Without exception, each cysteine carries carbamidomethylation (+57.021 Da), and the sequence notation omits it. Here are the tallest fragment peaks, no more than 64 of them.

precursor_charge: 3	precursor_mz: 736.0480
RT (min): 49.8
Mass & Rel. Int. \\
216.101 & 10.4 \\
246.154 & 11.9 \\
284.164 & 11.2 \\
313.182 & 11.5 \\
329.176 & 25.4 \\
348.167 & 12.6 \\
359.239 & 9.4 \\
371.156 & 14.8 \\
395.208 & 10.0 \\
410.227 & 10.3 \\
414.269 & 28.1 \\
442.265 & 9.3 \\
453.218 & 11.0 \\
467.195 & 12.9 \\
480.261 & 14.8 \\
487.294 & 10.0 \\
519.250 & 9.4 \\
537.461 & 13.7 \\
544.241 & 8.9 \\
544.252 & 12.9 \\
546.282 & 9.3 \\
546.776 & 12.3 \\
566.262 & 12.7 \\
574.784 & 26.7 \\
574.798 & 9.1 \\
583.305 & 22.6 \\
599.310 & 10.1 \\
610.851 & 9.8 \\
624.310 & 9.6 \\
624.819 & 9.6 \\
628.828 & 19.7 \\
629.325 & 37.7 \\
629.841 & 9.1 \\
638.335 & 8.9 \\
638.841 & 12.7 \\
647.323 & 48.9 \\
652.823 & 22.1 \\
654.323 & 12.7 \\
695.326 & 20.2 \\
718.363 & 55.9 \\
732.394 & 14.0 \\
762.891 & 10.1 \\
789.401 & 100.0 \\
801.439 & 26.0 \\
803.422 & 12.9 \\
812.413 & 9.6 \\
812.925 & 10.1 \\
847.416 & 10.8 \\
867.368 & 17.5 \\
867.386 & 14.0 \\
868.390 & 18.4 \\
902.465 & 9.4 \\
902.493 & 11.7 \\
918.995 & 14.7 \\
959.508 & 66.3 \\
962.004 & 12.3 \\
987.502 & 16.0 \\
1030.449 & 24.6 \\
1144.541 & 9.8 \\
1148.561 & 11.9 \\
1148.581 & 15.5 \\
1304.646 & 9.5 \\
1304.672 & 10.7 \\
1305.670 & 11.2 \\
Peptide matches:
#1 (+26)-AGESVLVHGASGGVGLAACQIAR - 80%
Precursor neutral mass: 2205.122 Da
Annotation: 246.154 y2, 359.239 y3, 371.156 b4, 395.208 y7^2, 410.227 b8^2, 480.261 y9^2, 487.294 y4, 546.282 b12^2, 574.784 b13^2, 583.305 b6, 624.310 b14^2, 647.323 y5, 652.823 b15^2, 718.363 y6, 762.891 y16^2, 789.401 y7, 801.439 b8-H2O, 803.422 y17-H2O^2, 812.413 y17^2, 902.493 y8, 959.508 y9, 962.004 y20^2, 1148.561 b13, 1304.672 b15, 1305.670 b15+i

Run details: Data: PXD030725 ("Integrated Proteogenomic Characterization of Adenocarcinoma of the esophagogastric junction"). Sample organism: Homo sapiens. Sample details: material: esophagogastric junction tissue. Digestion: trypsin. Data were collected on autoflex.